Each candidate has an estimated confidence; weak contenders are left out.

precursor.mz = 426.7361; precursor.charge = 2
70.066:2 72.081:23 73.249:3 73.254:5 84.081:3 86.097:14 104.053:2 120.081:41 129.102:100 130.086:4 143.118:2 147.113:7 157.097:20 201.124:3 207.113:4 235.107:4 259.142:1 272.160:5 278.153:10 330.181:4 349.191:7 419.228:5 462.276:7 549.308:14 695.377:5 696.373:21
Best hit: GVFSLAMK
Confidence: very high, 99%
Calculated mass: 851.4575 Da; Matched intensity: 93%; Backbone bonds with an ion: 6 of 7; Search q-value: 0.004; From protein: Glycolipid transfer protein domain-containing protein (NEMVEDRAFT_v1g166581, A7S549)
Marked peaks:
70.066:2(unassigned) 72.081:23(imm. V) 73.249:3(unassigned) 73.254:5(unassigned) 84.081:3(imm. K-NH3) 86.097:14(imm. L/I) 104.053:2(imm. M) 120.081:41(imm. F) 129.102:100(a2) 130.086:4(y1-NH3) 143.118:2(unassigned) 147.113:7(y1) 157.097:20(b2) 201.124:3(internal-SL) 207.113:4(internal-FS-CO) 235.107:4(internal-FS) 259.142:1(unassigned) 272.160:5(internal-SLA) 278.153:10(y2) 330.181:4(unassigned) 349.191:7(y3) 419.228:5(internal-FSLA) 462.276:7(y4) 549.308:14(y5) 695.377:5(unassigned) 696.373:21(y6)

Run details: Material from Nematostella vectensis was analysed. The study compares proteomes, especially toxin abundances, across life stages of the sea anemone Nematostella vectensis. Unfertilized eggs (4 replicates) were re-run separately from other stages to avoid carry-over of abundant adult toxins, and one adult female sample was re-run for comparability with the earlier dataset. The digest was prepared with trypsin. Instrument of acquisition: Q Exactive. Fragment peaks have been charge-reduced to 1+ wherever their charge could be determined.